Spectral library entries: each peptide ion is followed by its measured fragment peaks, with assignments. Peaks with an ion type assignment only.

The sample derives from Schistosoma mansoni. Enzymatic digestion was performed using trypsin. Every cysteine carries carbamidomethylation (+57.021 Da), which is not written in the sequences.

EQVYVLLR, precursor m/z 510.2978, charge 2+
72.08	35	V immonium
84.04	19	E-H2O immonium
86.10	100	L/I immonium
101.07	4	Q immonium
102.06	14	a1
112.09	3	R-NH3 immonium
136.08	38	Y immonium
175.12	30	y1
199.18	6	internal-LL-CO
227.17	4	internal-LL
235.14	6	internal-VY-CO
240.10	16	b2-H2O
258.11	6	b2
263.14	8	internal-VY
271.18	7	y2-NH3
288.20	9	y2
339.17	5	b3-H2O
362.21	3	internal-VYV
384.26	3	y3-NH3
401.29	12	y3
500.35	13	y4
663.42	23	y5
762.48	14	y6
873.52	1	y7-NH3
Reliability: 0.99

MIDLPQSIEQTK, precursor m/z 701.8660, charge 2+
101.07	9	Q immonium
102.06	14	E immonium
104.05	40	M immonium
129.10	34	y1-H2O
130.09	18	y1-NH3
147.11	28	y1
217.14	100	a2
245.13	30	b2
248.16	10	y2
313.15	16	internal-PQS
326.17	6	internal-DLP
330.17	4	internal-SIE
358.21	8	y3-H2O
359.19	10	y3-NH3
360.16	91	b3
376.22	7	y3
408.22	10	y7-H2O^2
426.24	7	internal-LPQS
458.23	5	internal-QSIE
487.25	10	y4-H2O
505.26	17	y4
555.28	11	internal-PQSIE
618.35	7	y5
683.34	9	internal-PQSIEQ
687.36	4	y6-H2O
705.38	24	y6
767.36	3	b7-H2O
815.41	4	y7-H2O
833.44	8	y7
913.47	6	y8-NH3
930.49	94	y8
1043.57	3	y9
1158.60	12	y10
Reliability: 0.99

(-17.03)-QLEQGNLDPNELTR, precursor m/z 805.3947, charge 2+
175.12	9	y1
186.09	1	internal-QG
187.14	1	internal-LT-CO
197.13	9	a2
212.10	2	internal-PN
215.14	1	internal-LT
225.12	7	b2
240.10	10	internal-EQ-H2O
258.11	4	internal-EQ
276.17	2	y2
300.13	1	internal-QGN
323.14	2	internal-PNE-H2O
341.15	2	internal-PNE
354.17	7	b3
371.19	1	internal-LEQ
389.25	4	y3
454.23	2	a4
482.22	4	b4
539.25	2	b5
711.38	2	y6-H2O
712.36	4	y6-NH3
729.39	100	y6
766.37	2	b7
844.42	18	y7
957.49	6	y8
1071.54	4	y9
1128.57	10	y10
Reliability: 0.99

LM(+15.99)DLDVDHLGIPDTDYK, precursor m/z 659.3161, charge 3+
136.08	94	Y immonium
147.11	35	y1
197.13	21	b2-CH4SO
261.13	20	b2
310.18	63	y2
314.14	9	internal-PDT
376.15	11	b3
421.26	7	internal-HLGI
429.16	32	internal-PDTD
467.19	7	internal-DVDH
526.25	15	y4
738.33	100	y6
908.44	25	y8
1021.52	17	y9
Reliability: 0.99

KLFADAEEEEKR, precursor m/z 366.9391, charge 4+
101.11	7	a1
102.06	54	E immonium
112.09	4	R-NH3 immonium
120.08	100	F immonium
175.12	81	y1
224.18	11	b2-H2O
225.16	6	b2-NH3
242.19	7	b2
303.21	66	y2
361.26	9	a3
371.24	13	b3-H2O
372.23	10	b3-NH3
389.26	37	b3
432.26	33	y3
460.29	19	b4
543.29	29	y4-H2O
557.31	6	b5-H2O
561.30	79	y4
690.34	72	y5
819.39	14	y6
Reliability: 0.99

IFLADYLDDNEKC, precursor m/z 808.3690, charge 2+
120.08	91	F immonium
133.04	3	C(cam) immonium
136.08	21	Y immonium
157.13	10	internal-LA-CO
179.05	10	y1
185.13	9	internal-LA
233.16	100	a2
240.13	6	internal-EK-H2O
244.09	3	internal-NE
258.14	3	internal-EK
261.16	86	b2
300.16	14	internal-LAD
307.14	14	y2
345.11	3	internal-DDN
350.13	3	internal-ADY
374.24	7	b3
392.18	3	internal-DYL
463.22	3	internal-LADY
550.23	7	y4
665.26	6	y5
780.28	23	y6
893.37	17	y7
1056.43	18	y8
1171.45	27	y9
1242.50	9	y10
1355.57	14	y11
Reliability: 0.99